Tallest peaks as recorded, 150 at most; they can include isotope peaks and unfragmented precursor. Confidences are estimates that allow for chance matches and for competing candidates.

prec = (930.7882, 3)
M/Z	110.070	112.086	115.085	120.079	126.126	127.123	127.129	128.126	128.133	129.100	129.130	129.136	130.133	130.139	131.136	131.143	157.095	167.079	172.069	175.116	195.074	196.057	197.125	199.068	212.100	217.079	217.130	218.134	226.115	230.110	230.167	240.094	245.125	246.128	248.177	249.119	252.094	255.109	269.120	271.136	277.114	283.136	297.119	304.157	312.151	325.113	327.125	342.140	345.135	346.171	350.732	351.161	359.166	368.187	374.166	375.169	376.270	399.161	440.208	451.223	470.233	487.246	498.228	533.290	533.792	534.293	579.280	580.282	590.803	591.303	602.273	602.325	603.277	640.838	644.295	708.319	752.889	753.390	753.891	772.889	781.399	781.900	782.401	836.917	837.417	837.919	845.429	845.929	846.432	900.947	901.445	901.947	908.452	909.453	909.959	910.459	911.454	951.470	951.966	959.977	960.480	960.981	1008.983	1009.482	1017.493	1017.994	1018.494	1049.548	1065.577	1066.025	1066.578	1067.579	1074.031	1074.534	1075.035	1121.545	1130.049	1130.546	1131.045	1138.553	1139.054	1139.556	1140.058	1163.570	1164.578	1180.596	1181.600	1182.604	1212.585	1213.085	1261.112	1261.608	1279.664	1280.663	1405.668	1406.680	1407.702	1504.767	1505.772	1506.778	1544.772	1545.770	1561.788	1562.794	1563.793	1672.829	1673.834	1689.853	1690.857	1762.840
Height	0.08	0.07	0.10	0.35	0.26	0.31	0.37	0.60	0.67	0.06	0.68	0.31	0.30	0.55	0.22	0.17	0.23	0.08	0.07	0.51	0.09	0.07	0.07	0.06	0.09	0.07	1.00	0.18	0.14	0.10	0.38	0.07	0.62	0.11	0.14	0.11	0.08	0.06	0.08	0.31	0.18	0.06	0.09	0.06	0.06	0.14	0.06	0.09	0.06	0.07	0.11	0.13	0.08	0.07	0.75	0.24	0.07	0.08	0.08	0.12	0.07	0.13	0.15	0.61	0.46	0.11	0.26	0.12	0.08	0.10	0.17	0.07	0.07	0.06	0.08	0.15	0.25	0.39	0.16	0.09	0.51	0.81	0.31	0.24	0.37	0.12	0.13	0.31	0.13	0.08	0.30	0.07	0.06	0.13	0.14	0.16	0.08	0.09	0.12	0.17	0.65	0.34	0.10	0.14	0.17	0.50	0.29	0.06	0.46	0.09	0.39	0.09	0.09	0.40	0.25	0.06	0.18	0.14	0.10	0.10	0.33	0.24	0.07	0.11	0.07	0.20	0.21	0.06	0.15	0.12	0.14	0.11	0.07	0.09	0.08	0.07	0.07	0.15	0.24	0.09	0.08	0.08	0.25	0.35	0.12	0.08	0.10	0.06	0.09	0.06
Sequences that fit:
1. VGNPFELDTQQGPQVDK(tmt)EQFER	99%
Mods: a TMT 6/10/11-plex tag on K17
Elemental formula: C119[13C]4H189N32[15N]O41
Theoretical neutral mass: 2789.3823 Da
From protein: Aldehyde dehydrogenase X, mitochondrial (Aldh1b1, Q9CZS1)
Position in protein: 350-371
Organism: Mus musculus
Matched peaks: y1 = 175.116, y2 = 304.157, y3 = 451.223, y3^2+ = 226.115, y4 = 579.280, y5 = 708.319, y6 = 1065.577, y6^2+ = 533.290, y7 = 1180.596, y7^2+ = 590.803, y8 = 1279.664, y10 = 1504.767, y10^2+ = 752.889, y11 = 1561.788, y11^2+ = 781.399, y12 = 1689.853, y12^2+ = 845.429, y13^2+ = 909.453, y14^2+ = 959.977, y15^2+ = 1017.493, y16^2+ = 1074.031, y17^2+ = 1138.553, b2 = 157.095, b3 = 271.136, b4 = 368.187, b6 = 644.295, y7-NH3 = 1163.570, y11-NH3 = 1544.772, y11-NH3^2+ = 772.889, y12-NH3 = 1672.829, y12-NH3^2+ = 836.917, y13-NH3^2+ = 900.947, y14-NH3^2+ = 951.470, y15-NH3^2+ = 1008.983, y17-NH3^2+ = 1130.049, b4-NH3 = 351.161, b5-NH3 = 498.228, int(GNP) = 269.120, int(QGP) = 283.136, int(DTQ-H2O) = 327.125, int(DTQ) = 345.135, int(NPF) = 359.166, int(PFE) = 374.166, int(PQVD) = 440.208, int(PFEL) = 487.246, int(PFELD) = 602.273, int(DK(tmt)E) = 602.325, immonium R-NH3 = 112.086, immonium F = 120.079, tag ion = 230.167, reporter ion = 126.126, reporter ion = 127.123, reporter ion = 127.129, reporter ion = 128.126, reporter ion = 128.133, reporter ion = 129.130, reporter ion = 129.136, reporter ion = 130.133, reporter ion = 130.139, reporter ion = 131.136, reporter ion = 131.143, int(PFE) isotope = 375.169, y6^2+ isotope = 533.792, y6^2+ 2nd isotope = 534.293, y4 isotope = 580.282, y7^2+ isotope = 591.303, int(PFELD) isotope = 603.277, y10^2+ isotope = 753.390, y10^2+ 2nd isotope = 753.891, y11^2+ isotope = 781.900, y11^2+ 2nd isotope = 782.401, y12-NH3^2+ isotope = 837.417, y12-NH3^2+ 2nd isotope = 837.919, y13^2+ isotope = 909.959, y13^2+ 2nd isotope = 910.459, y14-NH3^2+ isotope = 951.966, y15-NH3^2+ isotope = 1009.482, y6 isotope = 1066.578, y6 2nd isotope = 1067.579, y17-NH3^2+ isotope = 1130.546, y17-NH3^2+ 2nd isotope = 1131.045, y7-NH3 isotope = 1164.578, y7 isotope = 1181.600, y7 2nd isotope = 1182.604, y8 isotope = 1280.663, y10 isotope = 1505.772, y10 2nd isotope = 1506.778, y11-NH3 isotope = 1545.770, y11 isotope = 1562.794, y11 2nd isotope = 1563.793, y12-NH3 isotope = 1673.834, y12 isotope = 1690.857

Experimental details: Source species: Mus musculus. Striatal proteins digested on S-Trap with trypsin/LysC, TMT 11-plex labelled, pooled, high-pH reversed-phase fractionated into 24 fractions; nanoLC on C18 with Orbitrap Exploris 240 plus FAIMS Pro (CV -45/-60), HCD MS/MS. Experimental condition: run type: fraction series; material: striatum; mixed conditions: vehicle + L-dopa and sitagliptin + L-dopa; fraction: fraction 07. Protein digestion was performed with trypsin. Instrument: Orbitrap Exploris 240; fragmentation: HCD.